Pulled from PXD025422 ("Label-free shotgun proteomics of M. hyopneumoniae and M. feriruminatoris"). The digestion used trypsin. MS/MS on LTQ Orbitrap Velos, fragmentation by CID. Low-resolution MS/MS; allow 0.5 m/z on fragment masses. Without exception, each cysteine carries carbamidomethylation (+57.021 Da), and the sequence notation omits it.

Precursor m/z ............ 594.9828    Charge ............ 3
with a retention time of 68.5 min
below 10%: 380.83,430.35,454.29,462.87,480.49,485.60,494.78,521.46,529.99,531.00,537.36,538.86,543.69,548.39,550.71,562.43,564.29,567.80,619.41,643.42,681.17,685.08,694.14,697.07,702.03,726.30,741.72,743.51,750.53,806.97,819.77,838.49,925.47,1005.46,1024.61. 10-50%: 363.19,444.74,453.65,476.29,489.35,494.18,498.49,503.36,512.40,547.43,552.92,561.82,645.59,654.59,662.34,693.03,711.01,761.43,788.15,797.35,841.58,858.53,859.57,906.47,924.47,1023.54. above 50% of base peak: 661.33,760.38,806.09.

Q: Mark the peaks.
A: 806.09 y_17²⁺, 760.38 y_7, 661.33 y_6, 503.36 b_12-H2O²⁺, 547.43 y_5, 761.43 y_7 isotope, 654.59 b_15²⁺, 711.01 b_16²⁺, 512.40 b_12²⁺, 476.29 y_4, 662.34 y_6 isotope, 363.19 y_3, 552.92 b_13-H2O²⁺, 561.82 b_13²⁺, 1023.54 b_12, 924.47 b_11, 906.47 b_11-H2O, 841.58 y_18²⁺, 462.87 b_11²⁺, 380.83 y_7²⁺, 548.39 y_5 isotope, 430.35 y_8²⁺, 1024.61 b_12 isotope, 750.53 b_9, 925.47 b_11 isotope, 643.42 y_6-H2O

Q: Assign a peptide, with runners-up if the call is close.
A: TAGGLHGVGSSVVNALSEK
P(correct): 99%
Not ruled out: none

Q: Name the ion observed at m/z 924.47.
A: That's b_11 at m/z 924.47, in other words the first 11 residues (TAGGLHGVGSS), charge 1+.

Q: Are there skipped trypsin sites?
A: No, none.